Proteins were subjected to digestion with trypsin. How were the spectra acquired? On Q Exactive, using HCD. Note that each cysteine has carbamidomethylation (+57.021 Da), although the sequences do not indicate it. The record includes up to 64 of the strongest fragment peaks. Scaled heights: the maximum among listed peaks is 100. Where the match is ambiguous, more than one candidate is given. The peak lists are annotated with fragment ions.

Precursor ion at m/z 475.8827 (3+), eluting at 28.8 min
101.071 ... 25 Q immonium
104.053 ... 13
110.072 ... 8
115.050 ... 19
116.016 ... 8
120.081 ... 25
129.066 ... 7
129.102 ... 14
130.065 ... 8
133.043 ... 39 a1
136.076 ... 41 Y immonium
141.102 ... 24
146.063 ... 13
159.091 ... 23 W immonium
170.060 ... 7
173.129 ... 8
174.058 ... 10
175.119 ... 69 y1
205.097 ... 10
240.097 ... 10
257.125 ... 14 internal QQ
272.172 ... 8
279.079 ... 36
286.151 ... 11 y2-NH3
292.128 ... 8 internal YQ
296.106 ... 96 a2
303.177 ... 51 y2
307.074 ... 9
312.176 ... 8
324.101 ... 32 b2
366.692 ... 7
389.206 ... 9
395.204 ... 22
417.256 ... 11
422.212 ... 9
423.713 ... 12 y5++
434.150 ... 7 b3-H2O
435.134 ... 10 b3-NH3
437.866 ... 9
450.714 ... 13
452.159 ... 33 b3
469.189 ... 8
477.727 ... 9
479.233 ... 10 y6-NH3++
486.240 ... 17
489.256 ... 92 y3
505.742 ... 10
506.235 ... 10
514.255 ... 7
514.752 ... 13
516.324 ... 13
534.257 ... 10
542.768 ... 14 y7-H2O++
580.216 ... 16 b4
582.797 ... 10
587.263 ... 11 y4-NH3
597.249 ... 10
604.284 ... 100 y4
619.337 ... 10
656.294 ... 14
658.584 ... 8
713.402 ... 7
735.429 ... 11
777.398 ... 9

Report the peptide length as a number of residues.
Residues: 9.

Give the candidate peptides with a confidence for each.
CYQQK[+114.0429]DWQR
Reliability: 0.99

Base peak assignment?
It is y4 at m/z 604.284: the last 4 residues (DWQR), charge 1+.

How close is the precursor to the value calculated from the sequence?
The calculated m/z is 475.8825, so the error is +0.5 ppm.